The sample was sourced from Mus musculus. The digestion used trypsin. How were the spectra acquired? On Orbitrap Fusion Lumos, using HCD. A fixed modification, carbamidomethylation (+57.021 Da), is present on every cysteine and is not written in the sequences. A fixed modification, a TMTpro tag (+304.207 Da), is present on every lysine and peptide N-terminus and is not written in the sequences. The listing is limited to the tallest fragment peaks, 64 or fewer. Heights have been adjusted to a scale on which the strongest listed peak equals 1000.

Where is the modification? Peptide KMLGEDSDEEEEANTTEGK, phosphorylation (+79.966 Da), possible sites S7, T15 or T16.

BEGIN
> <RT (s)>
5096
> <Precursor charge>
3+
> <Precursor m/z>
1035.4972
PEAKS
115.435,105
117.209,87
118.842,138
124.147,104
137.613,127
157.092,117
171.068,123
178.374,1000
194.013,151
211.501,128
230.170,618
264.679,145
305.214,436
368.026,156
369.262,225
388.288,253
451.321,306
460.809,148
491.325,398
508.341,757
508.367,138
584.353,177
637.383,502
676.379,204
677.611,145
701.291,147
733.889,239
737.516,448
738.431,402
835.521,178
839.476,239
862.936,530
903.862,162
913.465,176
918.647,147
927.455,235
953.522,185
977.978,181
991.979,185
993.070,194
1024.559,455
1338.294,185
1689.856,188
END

The site is S7, that is, KMLGEDS(+79.97)DEEEEANTTEGK. y5 at 839.476, y6 at 953.522 and y7 at 1024.559 can be explained by S7 but not by T15. Compatible with y4 at 738.431, y5 at 839.476 and y7 at 1024.559: S7. Not compatible: T16.

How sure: secure, 99%
Assignments: 305.21 -> cleaved tag, 369.26 -> b1++, 451.32 -> y1, 491.33 -> b3++, 508.34 -> y2, 584.35 -> b5++, 637.38 -> y3, 676.38 -> b7-H3PO4++, 733.89 -> b8-H3PO4++, 737.52 -> b1, 738.43 -> y4, 839.48 -> y5, 862.94 -> b10-H3PO4++, 927.46 -> b11-H3PO4++, 953.52 -> y6, 991.98 -> b12-H3PO4++, 1024.56 -> y7